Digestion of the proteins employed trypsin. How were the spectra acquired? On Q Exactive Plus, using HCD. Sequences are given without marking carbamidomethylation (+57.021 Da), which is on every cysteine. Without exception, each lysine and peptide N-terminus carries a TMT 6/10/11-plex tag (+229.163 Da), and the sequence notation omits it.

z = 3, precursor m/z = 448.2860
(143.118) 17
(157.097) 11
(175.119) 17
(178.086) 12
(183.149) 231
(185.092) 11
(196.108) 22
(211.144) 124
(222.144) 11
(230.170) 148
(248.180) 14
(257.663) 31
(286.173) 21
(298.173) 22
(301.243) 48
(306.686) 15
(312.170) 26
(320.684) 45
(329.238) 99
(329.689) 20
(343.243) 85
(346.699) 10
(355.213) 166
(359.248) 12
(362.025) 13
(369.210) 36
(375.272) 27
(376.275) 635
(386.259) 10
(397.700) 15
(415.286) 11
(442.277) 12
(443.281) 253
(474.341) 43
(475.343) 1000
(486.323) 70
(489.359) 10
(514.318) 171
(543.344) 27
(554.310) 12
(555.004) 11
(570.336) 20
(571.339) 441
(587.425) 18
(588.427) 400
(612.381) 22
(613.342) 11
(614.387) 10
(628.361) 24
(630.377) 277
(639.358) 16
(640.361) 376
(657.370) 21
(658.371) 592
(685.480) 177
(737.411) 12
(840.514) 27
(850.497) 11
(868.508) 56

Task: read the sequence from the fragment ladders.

The neutral mass calculated from the precursor m/z 448.2860 and charge 3+ is 1341.836 Da.

For the y series, read from the C-terminus and start from water plus a proton (19.018):
y1 376.275: +357.257 = K(+229.16)
y2 475.343: +99.068 = V
y3 588.427: +113.084 = L/I
y4 685.480: +97.053 = P
From: last y ion; to: whole peptide (MH+); difference: 657.36 = a gap that this step does not resolve

With a proton (1.007) as the starting point, the b ladder from the N-terminus reads:
b1 329.238: +328.231 = V with the terminal +229.16
b2 443.281: +114.043 = N
b3 514.318: +71.037 = A
b4 571.339: +57.021 = G
b5 658.371: +87.032 = S
b7 868.508: +210.137 = a gap, perhaps L/I + P
Beyond the last b ion, up to the whole peptide (MH+, less water): 456.32 = a gap, perhaps K(+229.16) + V

Matched peptide: VNAGSPLVK. Calculated mass: 1341.839 Da. Note that the steps do not separate L from I.

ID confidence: 0.99
Ions assigned:
ion	m/z
int(SP-CO)	157.097
int(PL-CO)	183.149
int(SP)	185.092
int(PL)	211.144
whole tag	230.170
int(SPL)	298.173
a1	301.243
b1	329.238
y4++	343.243
y1-NH3	359.248
y1	376.275
a2	415.286
b2	443.281
y2	475.343
a3	486.323
b3	514.318
a4	543.344
b4-NH3	554.310
b4	571.339
y3	588.427
a5	630.377
b5-H2O	640.361
b5	658.371
y4	685.480
b6-H2O	737.411
a7	840.514
b7-H2O	850.497
b7	868.508